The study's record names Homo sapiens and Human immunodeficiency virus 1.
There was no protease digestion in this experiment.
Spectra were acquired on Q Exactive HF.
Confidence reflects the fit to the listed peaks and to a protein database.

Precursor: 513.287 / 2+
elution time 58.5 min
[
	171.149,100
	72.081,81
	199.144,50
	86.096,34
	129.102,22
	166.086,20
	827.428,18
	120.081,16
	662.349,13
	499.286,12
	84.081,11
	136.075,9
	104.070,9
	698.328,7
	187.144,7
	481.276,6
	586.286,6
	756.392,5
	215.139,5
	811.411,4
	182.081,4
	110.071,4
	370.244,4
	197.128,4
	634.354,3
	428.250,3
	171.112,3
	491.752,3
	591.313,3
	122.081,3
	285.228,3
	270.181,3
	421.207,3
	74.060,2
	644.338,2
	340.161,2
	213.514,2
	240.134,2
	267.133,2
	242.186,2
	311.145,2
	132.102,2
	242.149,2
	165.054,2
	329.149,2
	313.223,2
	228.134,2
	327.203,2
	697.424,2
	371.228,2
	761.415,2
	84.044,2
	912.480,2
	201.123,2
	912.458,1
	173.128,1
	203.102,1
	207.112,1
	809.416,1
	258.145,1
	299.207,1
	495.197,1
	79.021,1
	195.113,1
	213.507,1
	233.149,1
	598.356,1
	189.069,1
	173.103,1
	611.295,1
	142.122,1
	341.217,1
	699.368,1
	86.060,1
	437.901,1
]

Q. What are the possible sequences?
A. VVAGIKEYF, near certain, 99%

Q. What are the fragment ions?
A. imm(V) (72.081), imm(E-H2O) (84.044), imm(K-NH3) (84.081), imm(L/I) (86.096), imm(F) (120.081), imm(Y) (136.075), y1 (166.086), internal VA (171.112), a2 (171.149), b2 (199.144), internal VAG (228.134), internal KE-H2O (240.134), internal AGI (242.149), a3 (242.186), internal KE (258.145), b3 (270.181), a4 (299.207), b4 (327.203), y2 (329.149), internal VAGI (341.217), internal AGIK (370.244), internal IKE (371.228), internal KEY (421.207), internal GIKE (428.250), y4 (586.286), b7 (697.424), y5 (699.368), y6 (756.392), y7-H2O (809.416), y7 (827.428)

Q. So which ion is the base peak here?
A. The annotation at m/z 171.149 is a2, which stands for the first 2 residues (VV), charge 1+, minus CO.

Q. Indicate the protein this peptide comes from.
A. Mortality factor 4-like protein 1 (MORF4L1, Q9UBU8, Homo sapiens), residues 256 to 264; the same sequence is also encoded elsewhere (other genes: 1).

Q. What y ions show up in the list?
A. y1, y2, y4, y5, y6 and y7.